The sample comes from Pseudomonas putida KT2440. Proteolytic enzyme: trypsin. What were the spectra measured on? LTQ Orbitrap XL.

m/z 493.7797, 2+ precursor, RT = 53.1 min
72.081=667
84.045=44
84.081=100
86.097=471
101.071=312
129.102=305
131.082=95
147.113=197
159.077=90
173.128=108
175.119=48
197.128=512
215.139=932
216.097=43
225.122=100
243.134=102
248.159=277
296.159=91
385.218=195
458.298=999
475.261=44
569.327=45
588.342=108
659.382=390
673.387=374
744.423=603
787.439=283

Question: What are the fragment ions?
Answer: 147.113 -> y1 +K, 248.159 -> y2 +T, 458.298 -> y4 +PL, 673.387 -> y6 +SQ, 744.423 -> y7 +A, 243.134 -> b2 +EL, 129.102 -> y1-H2O, 569.327 -> y5-NH3, 225.122 -> b2-H2O, 296.159 -> b3-H2O, 215.139 -> a2, 131.082 -> int AS-CO, 159.077 -> int AS, 216.097 -> int SQ, 84.045 -> E-H2O immonium, 84.081 -> K-NH3 immonium, 86.097 -> L/I immonium, 101.071 -> Q immonium

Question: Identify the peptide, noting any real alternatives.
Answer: ELASQPLTK
Probability correct: 0.99

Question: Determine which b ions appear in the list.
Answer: b2.

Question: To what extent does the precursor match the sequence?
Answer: The calculated m/z equals 493.7795; accordingly, the error equals +0.4 ppm.

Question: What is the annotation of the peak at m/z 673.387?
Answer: At m/z 673.387 the ion is y6, which denotes the last 6 residues (SQPLTK), charge 1+.

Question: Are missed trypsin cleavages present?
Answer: Zero.